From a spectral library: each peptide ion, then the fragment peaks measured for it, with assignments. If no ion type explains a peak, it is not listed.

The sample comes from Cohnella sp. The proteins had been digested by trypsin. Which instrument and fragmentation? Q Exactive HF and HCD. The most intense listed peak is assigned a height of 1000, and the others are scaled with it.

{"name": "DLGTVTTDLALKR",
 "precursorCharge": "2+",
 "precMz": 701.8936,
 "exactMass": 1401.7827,
 "peaks": [[143.118, 452, "internal-LG-CO"], [171.113, 378, "internal-LG"], [175.120, 435, "y1"], [201.124, 905, "a2"], [229.118, 473, "b2"], [286.140, 1000, "b3"], [369.176, 334, "b4-H2O"], [387.189, 262, "b4"], [468.245, 223, "b5-H2O"], [587.845, 394, "y11^2"], [600.419, 162, "y5"], [816.497, 293, "y7"], [917.544, 926, "y8"], [1016.614, 432, "y9"], [1174.679, 255, "y11"]]}
Confidence: very likely, 90%